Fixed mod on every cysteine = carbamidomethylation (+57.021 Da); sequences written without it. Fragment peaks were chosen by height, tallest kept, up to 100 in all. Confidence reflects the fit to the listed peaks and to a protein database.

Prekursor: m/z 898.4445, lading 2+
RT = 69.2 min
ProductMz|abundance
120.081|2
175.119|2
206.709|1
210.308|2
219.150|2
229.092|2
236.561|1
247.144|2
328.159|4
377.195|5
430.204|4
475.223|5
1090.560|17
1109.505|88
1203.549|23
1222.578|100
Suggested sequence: FVNNVIGGENFIDMAR (high, 90%)
Precursor mass error: +1.2 ppm | Cleavages seen: 6 of 15 | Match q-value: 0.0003 | Protein: Uncharacterized protein (CHLRE_02g141100v5, A8J0N1) | Residues: 384-399
Peak labels: immonium F (120.081), y1+ (175.119), a2+ (219.150), int NN (229.092), b2+ (247.144), int VNN (328.159), y3+ (377.195), b4+ (475.223), y10+ (1109.505), y11+ (1222.578)

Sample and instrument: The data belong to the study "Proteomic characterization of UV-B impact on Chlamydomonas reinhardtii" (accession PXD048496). Taxonomy: Chlamydomonas reinhardtii. The digestion used trypsin. These spectra were measured on Q Exactive HF.